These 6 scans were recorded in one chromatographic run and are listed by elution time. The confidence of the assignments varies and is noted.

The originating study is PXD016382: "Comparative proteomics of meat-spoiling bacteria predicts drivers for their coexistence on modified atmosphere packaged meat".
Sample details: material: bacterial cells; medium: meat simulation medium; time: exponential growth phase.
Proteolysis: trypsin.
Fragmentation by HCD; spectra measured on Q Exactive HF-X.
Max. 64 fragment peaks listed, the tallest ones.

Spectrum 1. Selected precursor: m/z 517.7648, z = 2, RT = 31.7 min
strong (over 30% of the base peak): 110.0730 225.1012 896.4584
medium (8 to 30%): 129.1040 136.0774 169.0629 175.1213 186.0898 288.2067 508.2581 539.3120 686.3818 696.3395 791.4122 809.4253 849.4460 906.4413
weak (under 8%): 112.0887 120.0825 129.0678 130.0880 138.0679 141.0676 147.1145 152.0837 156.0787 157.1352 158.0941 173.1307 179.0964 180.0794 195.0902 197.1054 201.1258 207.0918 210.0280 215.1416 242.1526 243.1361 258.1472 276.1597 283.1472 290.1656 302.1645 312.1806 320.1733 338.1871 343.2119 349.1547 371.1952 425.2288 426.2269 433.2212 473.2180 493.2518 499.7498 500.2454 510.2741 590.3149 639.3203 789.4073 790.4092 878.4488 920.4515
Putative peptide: HSIGEFTSR with an M+1 precursor [very high]
Annotation:
Imm-H	110.0730
y8	896.4584
b2	225.1012
precursor-H2O^2+	508.2581
y7	809.4253
y6	696.3395
y1	175.1213
y7-H2O	791.4122
a2	197.1054
Imm-F	120.0825
y4	510.2741
internal SI-CO	173.1307
y1-NH3	158.0941
internal SIG	258.1472
b3	338.1871
y4-NH3	493.2518
b2-H2O	207.0918
y8-H2O	878.4488
y5	639.3203
b3-H2O	320.1733
Imm-R-NH3	112.0887
internal SI	201.1258

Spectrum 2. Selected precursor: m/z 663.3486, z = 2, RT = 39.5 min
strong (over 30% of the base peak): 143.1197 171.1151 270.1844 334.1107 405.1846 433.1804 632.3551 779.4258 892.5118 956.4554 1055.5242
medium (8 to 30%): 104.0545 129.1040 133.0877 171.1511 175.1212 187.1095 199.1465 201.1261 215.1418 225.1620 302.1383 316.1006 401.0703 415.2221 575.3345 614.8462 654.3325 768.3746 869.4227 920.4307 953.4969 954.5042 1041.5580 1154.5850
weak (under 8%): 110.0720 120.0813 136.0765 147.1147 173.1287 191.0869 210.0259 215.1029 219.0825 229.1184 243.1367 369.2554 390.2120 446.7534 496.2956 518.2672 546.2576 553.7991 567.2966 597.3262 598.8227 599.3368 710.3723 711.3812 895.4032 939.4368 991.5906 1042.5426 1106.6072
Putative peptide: MSDVIFGGTNKR with an M+1 precursor [very high]
Annotation:
y7	779.4258
b3	334.1107
y6	632.3551
y8	892.5118
b4	433.1804
a4	405.1846
y1	175.1212
Imm-M	104.0545
internal SDV	302.1383
precursor-NH3^2+	654.3325
b3-H2O	316.1006
y5	575.3345
internal SDVI	415.2221
y11^2+	597.3262
b2	219.0825
y10	1106.6072
y9^2+	496.2956
a2	191.0869
y7^2+	390.2120
Imm-F	120.0813

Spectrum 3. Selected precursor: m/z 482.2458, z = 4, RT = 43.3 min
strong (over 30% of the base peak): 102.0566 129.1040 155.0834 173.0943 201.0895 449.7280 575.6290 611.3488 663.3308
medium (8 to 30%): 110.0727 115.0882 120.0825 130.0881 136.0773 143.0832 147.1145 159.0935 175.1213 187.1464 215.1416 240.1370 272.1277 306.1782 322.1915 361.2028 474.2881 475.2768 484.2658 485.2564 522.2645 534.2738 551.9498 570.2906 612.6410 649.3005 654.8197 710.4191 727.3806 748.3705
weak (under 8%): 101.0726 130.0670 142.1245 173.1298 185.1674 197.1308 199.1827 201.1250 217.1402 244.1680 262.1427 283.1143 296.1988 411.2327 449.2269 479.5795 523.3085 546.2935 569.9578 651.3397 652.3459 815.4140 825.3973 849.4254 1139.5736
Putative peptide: AEAAEKWGDEQVHIWR with an M+1 precursor [very high]
Annotation:
a2	173.0943
b2	201.0895
y4	611.3488
Imm-E	102.0566
y14^3+	575.6290
y10^2+	663.3308
y9^2+	570.2906
y3	474.2881
y2	361.2028
y1	175.1213
y4^2+	306.1782
y13^3+	551.9498
internal AA	143.0832
Imm-H	110.0727
y10-NH3^2+	654.8197
y5	710.4191
y11^3+	485.2564
y11^2+	727.3806
internal AA-CO	115.0882
Imm-W	159.0935
y7^2+	484.2658
b3	272.1277
b12-NH3^2+	649.3005
y9	1139.5736
b8-H2O	825.3973
y6-NH3^2+	411.2327
Imm-Q	101.0726

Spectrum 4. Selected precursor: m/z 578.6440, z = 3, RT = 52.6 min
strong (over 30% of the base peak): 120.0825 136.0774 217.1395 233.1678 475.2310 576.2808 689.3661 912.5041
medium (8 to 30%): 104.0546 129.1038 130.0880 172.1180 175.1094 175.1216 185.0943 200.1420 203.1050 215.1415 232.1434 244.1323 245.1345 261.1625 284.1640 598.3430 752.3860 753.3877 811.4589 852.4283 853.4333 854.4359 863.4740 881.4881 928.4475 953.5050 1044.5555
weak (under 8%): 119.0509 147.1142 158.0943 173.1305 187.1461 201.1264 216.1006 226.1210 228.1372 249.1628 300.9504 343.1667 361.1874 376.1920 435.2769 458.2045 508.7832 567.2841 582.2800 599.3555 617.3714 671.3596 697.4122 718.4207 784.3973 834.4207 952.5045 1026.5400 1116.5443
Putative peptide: FIDKLTYYLTNEGR with an M+1 precursor [very high]
Annotation:
Imm-Y	136.0774
y5	576.2808
Imm-F	120.0825
y6	689.3661
a2	233.1678
y4	475.2310
y7 iso2	854.4359
y7 iso1	853.4333
y2	232.1434
b7	881.4881
y7	852.4283
y1	175.1216
b8	1044.5555
internal LT	215.1415
b7-H2O	863.4740
b4-NH3^2+	244.1323
b2	261.1625
y3	361.1874
internal LT-CO	187.1461
y6-H2O	671.3596
internal TN	216.1006
y9	1116.5443
b6	718.4207
b5-H2O	599.3555
y1-NH3	158.0943
b8-H2O	1026.5400
y4-NH3	458.2045
b5	617.3714
y7-H2O	834.4207
b3	376.1920

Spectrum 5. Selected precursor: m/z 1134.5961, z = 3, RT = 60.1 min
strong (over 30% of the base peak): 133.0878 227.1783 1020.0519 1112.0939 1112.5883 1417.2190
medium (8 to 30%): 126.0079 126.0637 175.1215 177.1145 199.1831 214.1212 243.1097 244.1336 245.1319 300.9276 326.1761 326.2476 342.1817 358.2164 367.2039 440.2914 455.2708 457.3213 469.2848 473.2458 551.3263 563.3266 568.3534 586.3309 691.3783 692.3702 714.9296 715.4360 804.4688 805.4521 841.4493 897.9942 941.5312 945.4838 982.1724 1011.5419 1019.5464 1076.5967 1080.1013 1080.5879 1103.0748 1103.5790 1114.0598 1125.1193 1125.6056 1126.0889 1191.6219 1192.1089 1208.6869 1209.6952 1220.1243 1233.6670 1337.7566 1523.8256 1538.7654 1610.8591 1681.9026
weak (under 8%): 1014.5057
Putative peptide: no confident match

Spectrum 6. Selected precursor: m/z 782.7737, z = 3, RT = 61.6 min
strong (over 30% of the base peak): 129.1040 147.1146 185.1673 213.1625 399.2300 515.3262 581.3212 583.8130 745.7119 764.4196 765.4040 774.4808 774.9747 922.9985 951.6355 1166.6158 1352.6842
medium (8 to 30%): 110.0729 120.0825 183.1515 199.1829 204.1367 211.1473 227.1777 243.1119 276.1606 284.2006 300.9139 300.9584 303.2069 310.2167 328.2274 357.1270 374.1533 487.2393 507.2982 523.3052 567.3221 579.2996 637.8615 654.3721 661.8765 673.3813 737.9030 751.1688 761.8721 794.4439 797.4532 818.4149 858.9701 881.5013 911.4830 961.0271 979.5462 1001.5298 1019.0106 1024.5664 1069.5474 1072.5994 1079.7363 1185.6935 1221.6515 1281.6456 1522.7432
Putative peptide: RN[Ammonia-loss]GVLPYQLHLAELEQIIEK [moderate]
Annotation:
b7-H2O	765.4040
b16^2+	922.9985
b10^2+	581.3212
y1-H2O	129.1040
y1	147.1146
Imm-H	110.0729
b5	523.3052
y9	1072.5994
b9	1024.5664
b11^2+	637.8615
b8	911.4830
b13^2+	737.9030
y10	1185.6935
b15^2+	858.9701
internal VLP	310.2167
b17^2+	979.5462
y11^2+	661.8765
y2	276.1606
b14^2+	794.4439
b12^2+	673.3813